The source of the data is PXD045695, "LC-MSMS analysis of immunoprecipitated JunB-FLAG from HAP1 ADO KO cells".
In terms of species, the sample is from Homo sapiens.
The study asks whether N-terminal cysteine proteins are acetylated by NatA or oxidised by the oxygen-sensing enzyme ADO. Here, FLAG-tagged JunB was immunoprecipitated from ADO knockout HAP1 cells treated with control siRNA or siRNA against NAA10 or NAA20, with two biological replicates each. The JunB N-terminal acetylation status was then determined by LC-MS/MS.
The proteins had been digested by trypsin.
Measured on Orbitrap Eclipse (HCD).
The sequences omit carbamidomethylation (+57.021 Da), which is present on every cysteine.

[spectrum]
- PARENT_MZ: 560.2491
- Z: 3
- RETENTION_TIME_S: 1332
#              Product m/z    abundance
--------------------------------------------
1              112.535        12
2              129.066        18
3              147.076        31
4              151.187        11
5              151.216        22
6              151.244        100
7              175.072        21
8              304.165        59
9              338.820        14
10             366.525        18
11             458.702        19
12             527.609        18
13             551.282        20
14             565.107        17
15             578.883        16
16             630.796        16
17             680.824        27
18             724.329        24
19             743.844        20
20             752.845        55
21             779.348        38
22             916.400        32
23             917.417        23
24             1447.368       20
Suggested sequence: SSGSTTELHCVTDER
Confidence in the match: 0.90
Other contenders: none close
Modified residues: only the fixed ones; Formula: C65H107N21O29S; Matched intensity: 53%; Bond coverage: 7 of 14; Protein: Adenomatous polyposis coli protein (APC, P25054)
Annotated peaks: 147.08 = a2; 175.07 = b2; 304.17 = y2; 458.70 = y7 2+; 630.80 = b12 2+; 680.82 = y11 2+; 724.33 = y12 2+; 743.84 = y13-H2O 2+; 752.85 = y13 2+; 779.35 = y6; 916.40 = y7